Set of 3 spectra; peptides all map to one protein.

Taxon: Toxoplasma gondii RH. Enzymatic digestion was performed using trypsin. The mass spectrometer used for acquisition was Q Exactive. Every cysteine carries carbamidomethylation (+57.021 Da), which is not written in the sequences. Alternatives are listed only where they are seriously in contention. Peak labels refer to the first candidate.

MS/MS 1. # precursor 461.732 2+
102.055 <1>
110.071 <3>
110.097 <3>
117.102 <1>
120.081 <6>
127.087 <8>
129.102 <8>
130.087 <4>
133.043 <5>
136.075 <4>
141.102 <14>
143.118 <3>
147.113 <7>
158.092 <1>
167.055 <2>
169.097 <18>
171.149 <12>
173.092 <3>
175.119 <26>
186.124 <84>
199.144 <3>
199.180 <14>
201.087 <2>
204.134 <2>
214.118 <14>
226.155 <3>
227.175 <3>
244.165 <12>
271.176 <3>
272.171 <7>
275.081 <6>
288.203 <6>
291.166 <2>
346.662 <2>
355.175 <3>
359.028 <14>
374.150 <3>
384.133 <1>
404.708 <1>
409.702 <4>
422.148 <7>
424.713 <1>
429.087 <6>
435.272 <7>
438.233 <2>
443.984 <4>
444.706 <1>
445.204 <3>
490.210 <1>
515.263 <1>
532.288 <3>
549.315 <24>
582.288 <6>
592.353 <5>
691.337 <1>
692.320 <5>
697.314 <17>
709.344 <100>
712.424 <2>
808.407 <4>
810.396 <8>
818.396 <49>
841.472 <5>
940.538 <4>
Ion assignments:
ion	m/z
y1 +R	175.12
y2 +I	288.20
y3 +F	435.27
y4 +N	549.32
y5 +C	709.34
y5^2+	355.18
y6 +V	808.41
y6^2+	404.71
b2 +NV	214.12
b3 +C	374.15
y1-NH3	158.09
y2-NH3	271.18
y4-NH3	532.29
y5-NH3	692.32
y5-NH3^2+	346.66
a2	186.12
internal-CN	275.08
internal-CNF	422.15
Imm-F	120.08
Imm-C(cam)	133.04
Leading candidate: NVCNFIR (confidence 99%)

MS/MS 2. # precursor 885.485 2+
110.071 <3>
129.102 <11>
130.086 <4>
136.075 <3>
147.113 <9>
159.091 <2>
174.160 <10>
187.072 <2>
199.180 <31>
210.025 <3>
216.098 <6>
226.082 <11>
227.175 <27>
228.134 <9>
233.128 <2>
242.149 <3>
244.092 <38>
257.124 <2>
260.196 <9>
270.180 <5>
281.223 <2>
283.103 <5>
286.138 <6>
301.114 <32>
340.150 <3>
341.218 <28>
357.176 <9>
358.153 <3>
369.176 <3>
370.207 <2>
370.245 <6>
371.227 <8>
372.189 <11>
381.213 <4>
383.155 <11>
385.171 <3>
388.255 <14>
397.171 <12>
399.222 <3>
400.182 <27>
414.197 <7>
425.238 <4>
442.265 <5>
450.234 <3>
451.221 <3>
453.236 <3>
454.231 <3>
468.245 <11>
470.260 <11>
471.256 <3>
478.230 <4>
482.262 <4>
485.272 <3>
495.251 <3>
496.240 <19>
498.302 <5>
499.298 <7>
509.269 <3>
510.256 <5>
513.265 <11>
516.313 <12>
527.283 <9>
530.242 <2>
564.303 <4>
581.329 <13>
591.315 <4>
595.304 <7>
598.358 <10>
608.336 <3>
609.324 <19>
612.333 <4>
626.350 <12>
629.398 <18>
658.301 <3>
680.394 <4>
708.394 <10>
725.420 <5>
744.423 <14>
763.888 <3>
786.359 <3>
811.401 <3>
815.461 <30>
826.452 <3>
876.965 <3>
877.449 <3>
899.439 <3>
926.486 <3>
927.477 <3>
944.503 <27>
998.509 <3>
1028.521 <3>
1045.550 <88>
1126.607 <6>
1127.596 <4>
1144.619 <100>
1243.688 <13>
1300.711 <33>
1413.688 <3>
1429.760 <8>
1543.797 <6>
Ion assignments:
ion	m/z
y1 +K	147.11
y2 +L	260.20
y3 +Q	388.26
y4 +Q	516.31
y5 +L	629.40
y6 +D	744.42
y7 +A	815.46
y8 +E	944.50
y9 +T	1045.55
y10 +V	1144.62
y11 +V	1243.69
y12 +G	1300.71
y13 +E	1429.76
y14 +N	1543.80
b2 +LL	227.18
b3 +N	341.22
b4 +E	470.26
b5 +G	527.28
b6 +V	626.35
b7 +V	725.42
y1-H2O	129.10
y1-NH3	130.09
y3-H2O	370.25
y3-NH3	371.23
y4-H2O	498.30
y8-H2O	926.49
y8-NH3	927.48
y9-NH3	1028.52
y10-H2O	1126.61
y10-NH3	1127.60
y10-NH3^2+	564.30
y14-NH3^2+	763.89
b4-NH3	453.24
b5-H2O	509.27
b5-NH3	510.26
b6-H2O	608.34
b6-NH3	609.32
b7-NH3	708.39
a2	199.18
a4	442.27
a6	598.36
parent-NH3^2+	876.97
internal-EG	187.07
internal-NE-CO	216.10
internal-NE-H2O	226.08
internal-LN	228.13
internal-LQ	242.15
internal-NE	244.09
internal-QQ	257.12
internal-NEG-H2O	283.10
internal-EGV	286.14
internal-NEG	301.11
internal-LNE	357.18
internal-LQQ	370.21
internal-NEGV	400.18
internal-LNEG	414.20
Leading candidate: LLNEGVVTEADLQQLK (confidence 99%)

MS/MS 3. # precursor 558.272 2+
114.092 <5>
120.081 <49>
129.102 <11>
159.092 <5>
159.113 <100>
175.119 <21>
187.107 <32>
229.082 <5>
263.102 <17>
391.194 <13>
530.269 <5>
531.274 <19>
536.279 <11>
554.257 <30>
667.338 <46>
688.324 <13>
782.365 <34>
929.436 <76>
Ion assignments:
ion	m/z
y1 +R	175.12
y3 +SE	391.19
y4 +Y	554.26
y5 +I	667.34
y6 +D	782.37
y7 +F	929.44
b2 +SV	187.11
a2	159.11
internal-FD	263.10
Imm-F	120.08
Leading candidate: SVFDIYSER (confidence 99%)

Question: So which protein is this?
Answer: 2-oxoglutarate dehydrogenase, mitochondrial (BN1205_103920, A0A125YTY5).

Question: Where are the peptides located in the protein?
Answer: NVCNFIR (298-304), SVFDIYSER (607-615), LLNEGVVTEADLQQLK (616-631).

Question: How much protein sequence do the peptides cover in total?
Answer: The covered part amounts to 32 of 1116 residues (3%).